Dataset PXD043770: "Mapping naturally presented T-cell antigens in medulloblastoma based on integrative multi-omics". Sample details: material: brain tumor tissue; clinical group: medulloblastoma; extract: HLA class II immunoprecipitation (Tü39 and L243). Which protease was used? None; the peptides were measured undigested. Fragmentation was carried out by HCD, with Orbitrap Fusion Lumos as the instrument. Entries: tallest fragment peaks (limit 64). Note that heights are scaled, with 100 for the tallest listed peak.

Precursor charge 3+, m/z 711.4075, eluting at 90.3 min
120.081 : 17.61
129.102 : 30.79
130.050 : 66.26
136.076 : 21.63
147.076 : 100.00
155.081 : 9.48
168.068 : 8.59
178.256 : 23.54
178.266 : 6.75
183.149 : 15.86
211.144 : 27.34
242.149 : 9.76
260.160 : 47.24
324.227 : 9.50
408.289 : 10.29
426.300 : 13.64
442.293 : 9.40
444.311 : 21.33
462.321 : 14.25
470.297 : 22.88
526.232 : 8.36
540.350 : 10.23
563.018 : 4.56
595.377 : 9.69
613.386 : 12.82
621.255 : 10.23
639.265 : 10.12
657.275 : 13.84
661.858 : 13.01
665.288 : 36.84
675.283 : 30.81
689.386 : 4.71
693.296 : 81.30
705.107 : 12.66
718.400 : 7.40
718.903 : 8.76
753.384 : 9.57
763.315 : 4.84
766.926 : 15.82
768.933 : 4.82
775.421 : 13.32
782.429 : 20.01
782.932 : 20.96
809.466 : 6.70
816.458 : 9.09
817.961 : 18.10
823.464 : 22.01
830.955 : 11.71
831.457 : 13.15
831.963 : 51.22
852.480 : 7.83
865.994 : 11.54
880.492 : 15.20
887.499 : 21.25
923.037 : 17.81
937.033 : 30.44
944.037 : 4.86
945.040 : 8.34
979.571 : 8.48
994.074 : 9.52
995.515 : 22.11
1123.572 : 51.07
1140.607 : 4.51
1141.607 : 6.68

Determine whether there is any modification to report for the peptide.
None to report.

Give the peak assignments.
147.076 = y(1)+ +Q; 260.160 = y(2)+ +I; 470.297 = y(4)+ +PL; 155.081 = b(2)+ +GP; 753.384 = b(7)+; 995.515 = b(9)+ +EL; 1123.572 = b(10)+ +Q; 661.858 = b(12)++ +KA; 718.400 = b(13)++ +I; 782.429 = b(15)++ +GA; 831.963 = b(16)++ +V; 880.492 = b(17)++ +P; 937.033 = b(18)++ +L; 130.050 = y(1)-NH3+; 242.149 = y(2)-H2O+; 183.149 = int. PL-CO; 211.144 = int. PL; 324.227 = int. PLI; 718.903 = b(13)++ M+1; 782.932 = b(15)++ M+1

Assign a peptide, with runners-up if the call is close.
GPVDEVRELQKAIGAVPLIQ
Match confidence: 99%

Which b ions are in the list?
b2, b7, b9, b10, b12, b13, b15, b16, b17 and b18.

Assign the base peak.
That peak, m/z 147.076, is y(1)+: the last residue (Q), charge 1+.

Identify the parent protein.
Cathepsin D (CTSD, P07339), residues 303 to 322.

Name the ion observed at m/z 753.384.
That's b(7)+ at m/z 753.384, in other words the first 7 residues (GPVDEVR), charge 1+.